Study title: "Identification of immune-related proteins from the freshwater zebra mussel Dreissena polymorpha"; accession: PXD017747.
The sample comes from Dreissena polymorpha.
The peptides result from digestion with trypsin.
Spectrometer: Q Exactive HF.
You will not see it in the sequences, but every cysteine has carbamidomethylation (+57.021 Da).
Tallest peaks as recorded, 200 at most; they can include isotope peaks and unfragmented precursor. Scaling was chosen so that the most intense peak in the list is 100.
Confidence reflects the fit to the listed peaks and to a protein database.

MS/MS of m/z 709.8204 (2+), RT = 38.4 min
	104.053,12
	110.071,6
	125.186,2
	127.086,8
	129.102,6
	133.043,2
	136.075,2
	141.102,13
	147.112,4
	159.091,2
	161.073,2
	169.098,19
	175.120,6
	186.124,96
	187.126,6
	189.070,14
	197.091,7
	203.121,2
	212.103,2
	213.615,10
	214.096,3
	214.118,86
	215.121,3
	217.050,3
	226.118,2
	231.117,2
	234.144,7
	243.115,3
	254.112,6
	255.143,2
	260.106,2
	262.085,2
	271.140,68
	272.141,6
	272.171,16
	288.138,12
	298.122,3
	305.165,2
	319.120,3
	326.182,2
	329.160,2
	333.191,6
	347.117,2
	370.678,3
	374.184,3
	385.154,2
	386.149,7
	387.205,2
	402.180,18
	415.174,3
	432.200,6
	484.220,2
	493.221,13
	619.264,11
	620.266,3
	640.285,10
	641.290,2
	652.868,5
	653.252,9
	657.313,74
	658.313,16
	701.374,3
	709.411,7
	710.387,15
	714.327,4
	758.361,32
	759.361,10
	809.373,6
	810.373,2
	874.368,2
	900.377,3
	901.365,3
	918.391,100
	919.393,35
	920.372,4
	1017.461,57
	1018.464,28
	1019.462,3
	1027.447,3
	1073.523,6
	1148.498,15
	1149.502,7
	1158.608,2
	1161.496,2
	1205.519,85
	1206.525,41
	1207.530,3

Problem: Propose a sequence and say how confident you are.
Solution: NVGMVCTPQCPR
Probability correct: 0.99
Close rivals: nothing close

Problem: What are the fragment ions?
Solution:
175.120	y(1)
272.171	y(2)
432.200	y(3)
657.313	y(5)
758.361	y(6)
918.391	y(7)
1017.461	y(8)
1148.498	y(9)
1205.519	y(10)
214.118	b(2)
271.140	b(3)
402.180	b(4)
255.143	y(2)-NH3
415.174	y(3)-NH3
640.285	y(5)-NH3
370.678	y(6)-H2O 2+
900.377	y(7)-H2O
901.365	y(7)-NH3
197.091	b(2)-NH3
254.112	b(3)-NH3
385.154	b(4)-NH3
484.220	b(5)-NH3
186.124	a(2)
374.184	a(4)
161.073	internal GM-CO
189.070	internal GM
203.121	internal MV-CO
226.118	internal PQ
231.117	internal MV
260.106	internal VC
262.085	internal CT
288.138	internal VGM
386.149	internal PQC
387.205	internal VGMV
104.053	imm(M)
133.043	imm(C(cam))
187.126	a(2) isotope
215.121	b(2) isotope
272.141	b(3) isotope
641.290	y(5)-NH3 isotope
658.313	y(5) isotope
759.361	y(6) isotope
919.393	y(7) isotope
1018.464	y(8) isotope
1019.462	y(8) 2nd isotope
1149.502	y(9) isotope
1206.525	y(10) isotope
1207.530	y(10) 2nd isotope

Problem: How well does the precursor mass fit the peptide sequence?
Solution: Referenced to the computed m/z of 709.8205, the error is -0.2 ppm.

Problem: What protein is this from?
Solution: Uncharacterized protein (DPMN_091825, A0A9D4L074), residues 60 to 71.

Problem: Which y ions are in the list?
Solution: y1, y2, y3, y5, y6, y7, y8, y9 and y10.

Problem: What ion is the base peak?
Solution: The peak at m/z 918.391 is assigned to y(7), which represents the last 7 residues (CTPQCPR), charge 1+.